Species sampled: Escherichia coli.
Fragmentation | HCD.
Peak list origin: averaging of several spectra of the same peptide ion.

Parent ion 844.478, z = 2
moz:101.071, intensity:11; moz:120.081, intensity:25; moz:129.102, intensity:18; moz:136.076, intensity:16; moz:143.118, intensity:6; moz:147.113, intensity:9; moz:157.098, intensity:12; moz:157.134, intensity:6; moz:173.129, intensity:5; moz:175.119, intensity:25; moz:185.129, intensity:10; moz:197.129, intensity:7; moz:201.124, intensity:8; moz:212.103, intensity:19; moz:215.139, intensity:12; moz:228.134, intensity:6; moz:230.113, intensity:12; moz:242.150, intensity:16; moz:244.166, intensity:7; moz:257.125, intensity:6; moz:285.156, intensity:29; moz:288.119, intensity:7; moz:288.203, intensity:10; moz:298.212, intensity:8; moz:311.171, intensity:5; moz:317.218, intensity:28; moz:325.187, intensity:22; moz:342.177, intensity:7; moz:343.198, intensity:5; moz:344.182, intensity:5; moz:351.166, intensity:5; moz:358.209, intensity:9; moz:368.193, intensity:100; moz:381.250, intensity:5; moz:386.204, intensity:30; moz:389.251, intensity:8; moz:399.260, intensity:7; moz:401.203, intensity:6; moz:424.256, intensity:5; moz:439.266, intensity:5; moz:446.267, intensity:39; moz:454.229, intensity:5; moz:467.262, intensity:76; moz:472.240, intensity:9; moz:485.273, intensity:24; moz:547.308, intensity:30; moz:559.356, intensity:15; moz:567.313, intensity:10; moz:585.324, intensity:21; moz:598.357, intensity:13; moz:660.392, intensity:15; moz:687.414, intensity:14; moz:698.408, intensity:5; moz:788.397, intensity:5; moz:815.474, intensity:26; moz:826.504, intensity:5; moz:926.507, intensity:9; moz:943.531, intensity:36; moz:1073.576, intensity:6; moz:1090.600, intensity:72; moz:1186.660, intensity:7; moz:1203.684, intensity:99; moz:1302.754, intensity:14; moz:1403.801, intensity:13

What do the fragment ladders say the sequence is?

The uncharged mass of the precursor at m/z 844.478 (2+) is 1686.941 Da.

y series, reading in from the C-terminus, initial value water plus a proton (19.018):
y1 175.119: +156.101 = R
y2 288.203: +113.084 = L/I
y3 389.251: +101.048 = T
y4 446.267: +57.016 = G
y5 559.356: +113.089 = L/I
y6 687.414: +128.058 = Q
y7 815.474: +128.060 = Q
y8 943.531: +128.057 = Q
y9 1090.600: +147.069 = F
y10 1203.684: +113.084 = L/I
y11 1302.754: +99.070 = V
y12 1403.801: +101.047 = T
How far from the last y ion to MH+? 284.15 = possibly Q + R

We read the b series from the N-terminus, starting from a proton (1.007):
b(n) 157.098: +156.091 = possibly R, or G + V
b(n) 285.156: +128.058 = Q
b(n) 386.204: +101.048 = T
b(n) 485.273: +99.069 = V
b(n) 598.357: +113.084 = L/I

From these steps alone: <156.091>QTVLFQQQLGTLR. I and L are not distinguished.

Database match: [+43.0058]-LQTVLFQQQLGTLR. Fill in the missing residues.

[+43.0058]-L weighs 156.090, for the gap of 156.091.
Peptide mass: 1686.942 Da (calculated).

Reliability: 0.99
Labelled peaks: 101.071 = immonium Q, 120.081 = immonium F, 129.102 = a1, 157.098 = b1, 173.129 = internal TV-CO, 175.119 = y1, 197.129 = internal TL-H2O, 201.124 = internal TV, 212.103 = internal QT-H2O, 215.139 = internal TL, 230.113 = internal QT, 242.150 = internal QL, 257.125 = internal QQ, 285.156 = b2, 288.203 = y2, 358.209 = a3, 368.193 = b3-H2O, 386.204 = b3, 389.251 = y3, 446.267 = y4, 467.262 = b4-H2O, 485.273 = b4, 559.356 = y5, 598.357 = b5, 687.414 = y6, 815.474 = y7, 926.507 = y8-NH3, 943.531 = y8, 1073.576 = y9-NH3, 1090.600 = y9, 1186.660 = y10-NH3, 1203.684 = y10, 1302.754 = y11, 1403.801 = y12